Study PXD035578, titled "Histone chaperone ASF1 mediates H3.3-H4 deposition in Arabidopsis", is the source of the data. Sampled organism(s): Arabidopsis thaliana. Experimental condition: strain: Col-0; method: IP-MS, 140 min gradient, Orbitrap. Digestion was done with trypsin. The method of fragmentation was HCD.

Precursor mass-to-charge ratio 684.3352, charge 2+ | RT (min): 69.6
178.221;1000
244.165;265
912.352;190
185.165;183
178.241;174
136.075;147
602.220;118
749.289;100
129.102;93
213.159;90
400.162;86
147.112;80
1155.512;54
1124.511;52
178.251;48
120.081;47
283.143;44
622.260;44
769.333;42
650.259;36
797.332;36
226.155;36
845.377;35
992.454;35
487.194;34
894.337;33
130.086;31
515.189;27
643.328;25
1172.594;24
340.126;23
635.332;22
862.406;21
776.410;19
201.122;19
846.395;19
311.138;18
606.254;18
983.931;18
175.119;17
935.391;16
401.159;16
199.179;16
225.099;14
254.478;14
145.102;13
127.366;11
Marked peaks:
244.165  y2
185.165  a2
136.075  imm(Y)
129.102  y1-H2O
213.159  b2
400.162  internal-DHF
147.112  y1
1155.512  y9
1124.511  b9
120.081  imm(F)
226.155  y2-H2O
845.377  y7
992.454  y8
487.194  internal-FSDH
130.086  y1-NH3
515.189  internal-DHFD
643.328  y5
340.126  internal-SDH
862.406  b7
Assignment: LVYFSDHFDPK (prob. 99%)
PTMs: none; Calculated mass: 1366.6558 Da; Share of listed intensity explained: 39%; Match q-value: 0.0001; Neutral mass: 1366.656 Da; Order not fixed by the main ion series: L1-V2, S5-D6, F8-D9